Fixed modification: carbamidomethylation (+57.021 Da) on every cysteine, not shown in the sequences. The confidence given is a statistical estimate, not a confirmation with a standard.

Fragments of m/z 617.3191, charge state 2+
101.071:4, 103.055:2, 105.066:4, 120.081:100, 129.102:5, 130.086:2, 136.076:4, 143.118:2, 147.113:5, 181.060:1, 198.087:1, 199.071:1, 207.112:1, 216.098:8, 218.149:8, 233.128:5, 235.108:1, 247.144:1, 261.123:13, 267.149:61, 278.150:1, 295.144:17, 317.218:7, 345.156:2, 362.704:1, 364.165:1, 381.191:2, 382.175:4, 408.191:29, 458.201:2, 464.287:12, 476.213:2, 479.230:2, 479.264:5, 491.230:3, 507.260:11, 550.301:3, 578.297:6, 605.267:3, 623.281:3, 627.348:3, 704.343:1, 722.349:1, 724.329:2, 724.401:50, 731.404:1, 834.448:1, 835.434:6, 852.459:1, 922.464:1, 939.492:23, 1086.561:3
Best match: FFSQPYFVAK (very strong, 99%)
Mods: none; Monoisotopic mass: 1232.6230 Da; Error: +0.5 ppm; Share of listed intensity explained: 90%; Bond coverage: 9 of 9; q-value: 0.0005; Neutral mass: 1232.624 Da
Annotated peaks: imm. Q (101.071) | imm. F (120.081) | y1-H2O (129.102) | y1-NH3 (130.086) | imm. Y (136.076) | y1 (147.113) | int. SQ-H2O (198.087) | int. FS-CO (207.112) | int. SQ (216.098) | y2 (218.149) | int. PY-CO (233.128) | int. FS (235.108) | int. FV (247.144) | int. PY (261.123) | a2 (267.149) | b2 (295.144) | y3 (317.218) | y6(2+) (362.704) | b3-H2O (364.165) | b3 (382.175) | int. PYF (408.191) | y4 (464.287) | int. SQPY (476.213) | int. PYFV (507.260) | int. PYFVA (578.297) | y5 (627.348) | y6 (724.401) | y7-NH3 (835.434) | y7 (852.459) | y8-NH3 (922.464) | y8 (939.492) | y9 (1086.561)

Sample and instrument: The digesting enzyme was trypsin.